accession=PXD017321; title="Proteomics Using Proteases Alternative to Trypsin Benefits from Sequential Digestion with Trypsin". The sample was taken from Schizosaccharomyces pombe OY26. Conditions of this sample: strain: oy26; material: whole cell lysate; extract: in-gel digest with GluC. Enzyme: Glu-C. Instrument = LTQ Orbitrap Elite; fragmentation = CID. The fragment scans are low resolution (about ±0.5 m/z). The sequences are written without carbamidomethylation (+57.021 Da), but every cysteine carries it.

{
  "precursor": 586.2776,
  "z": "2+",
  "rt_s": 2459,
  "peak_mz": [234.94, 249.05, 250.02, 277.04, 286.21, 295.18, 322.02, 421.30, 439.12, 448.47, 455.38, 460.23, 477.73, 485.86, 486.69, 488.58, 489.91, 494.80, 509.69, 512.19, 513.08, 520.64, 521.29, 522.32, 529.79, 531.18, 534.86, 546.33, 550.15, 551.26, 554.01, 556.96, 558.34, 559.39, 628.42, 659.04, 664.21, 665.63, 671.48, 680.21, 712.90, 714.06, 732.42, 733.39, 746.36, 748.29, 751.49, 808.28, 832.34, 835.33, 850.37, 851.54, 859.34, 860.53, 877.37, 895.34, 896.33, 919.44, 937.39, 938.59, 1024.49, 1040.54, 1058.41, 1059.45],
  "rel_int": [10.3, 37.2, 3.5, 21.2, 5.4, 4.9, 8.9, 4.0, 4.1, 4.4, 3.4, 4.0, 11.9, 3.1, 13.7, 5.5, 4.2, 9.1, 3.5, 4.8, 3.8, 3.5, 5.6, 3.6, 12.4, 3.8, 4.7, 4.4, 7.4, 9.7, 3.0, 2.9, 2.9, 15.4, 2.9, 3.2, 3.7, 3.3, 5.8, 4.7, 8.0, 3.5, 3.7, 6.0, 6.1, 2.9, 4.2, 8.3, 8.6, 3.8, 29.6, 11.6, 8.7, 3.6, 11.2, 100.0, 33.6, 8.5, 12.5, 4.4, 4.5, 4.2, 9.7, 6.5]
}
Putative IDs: {"IYSKDGSVSSE": "99%"}
Molecular formula: C49H78N12O21 | Bond coverage: 8 of 10 | Source protein: Large ribosomal subunit protein uL4A (rpl402, P35679) | Residues: 10-20 | Measured neutral mass: 1170.541 Da | Order taken from the database: D5-G6, S7-V8
Peak identities:
- 895.34: y9
- 249.05: a2
- 896.33: y9+i
- 850.37: b8
- 277.04: b2
- 937.39: b9
- 529.79: y10(2+)
- 851.54: b8+i
- 877.37: y9-H2O
- 234.94: y2
- 1058.41: y10
- 322.02: y3
- 832.34: b8-H2O
- 919.44: b9-H2O
- 808.28: y8
- 1059.45: y10+i
- 680.21: y7
- 1024.49: b10
- 938.59: b9+i
- 664.21: b6